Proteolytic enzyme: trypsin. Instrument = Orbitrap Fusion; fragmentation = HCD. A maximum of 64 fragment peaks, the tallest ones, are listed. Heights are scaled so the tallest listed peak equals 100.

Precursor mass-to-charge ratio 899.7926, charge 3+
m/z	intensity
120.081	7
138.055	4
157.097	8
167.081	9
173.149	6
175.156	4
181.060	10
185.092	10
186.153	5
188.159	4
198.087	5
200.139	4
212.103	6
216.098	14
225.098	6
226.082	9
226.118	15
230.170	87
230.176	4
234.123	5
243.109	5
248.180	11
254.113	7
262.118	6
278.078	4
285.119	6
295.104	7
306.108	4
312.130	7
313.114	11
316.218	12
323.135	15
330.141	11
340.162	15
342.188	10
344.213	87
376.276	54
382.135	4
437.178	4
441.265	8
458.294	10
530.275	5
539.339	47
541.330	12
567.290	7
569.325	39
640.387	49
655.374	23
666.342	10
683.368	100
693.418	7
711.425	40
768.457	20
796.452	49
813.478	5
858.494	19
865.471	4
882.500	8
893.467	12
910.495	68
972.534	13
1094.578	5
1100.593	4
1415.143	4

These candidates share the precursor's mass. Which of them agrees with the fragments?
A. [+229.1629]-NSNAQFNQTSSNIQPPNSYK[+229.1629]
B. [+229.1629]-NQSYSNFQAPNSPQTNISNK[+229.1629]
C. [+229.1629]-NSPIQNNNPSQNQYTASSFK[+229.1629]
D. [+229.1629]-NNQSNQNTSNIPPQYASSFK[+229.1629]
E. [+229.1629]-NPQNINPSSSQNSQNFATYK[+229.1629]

Pick E, [+229.1629]-NPQNINPSSSQNSQNFATYK[+229.1629]. Counting the matched b and y ions gives 3 for A, 2 for B, 3 for C, 3 for D and 14 for E.

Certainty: 99%
What each peak is: 120.081: imm. F; 157.097: internal PS-CO; 167.081: internal PS-H2O; 185.092: internal PS; 198.087: internal SQ-H2O; 212.103: internal NP; 216.098: internal SQ; 226.118: internal PQ; 230.170: tag ion; 234.123: internal NF-CO; 243.109: internal QN; 262.118: internal NF; 312.130: internal SQN-H2O; 316.218: a1; 330.141: internal SQN; 340.162: internal PQN; 344.213: b1; 376.276: y1; 441.265: b2; 539.339: y2; 541.330: a3; 567.290: internal PQNIN; 569.325: b3; 640.387: y3; 655.374: a4; 666.342: b4-NH3; 683.368: b4; 693.418: y4-H2O; 711.425: y4; 768.457: a5; 796.452: b5; 858.494: y5; 882.500: a6; 893.467: b6-NH3; 910.495: b6; 972.534: y6; 1094.578: b8; 1100.593: y7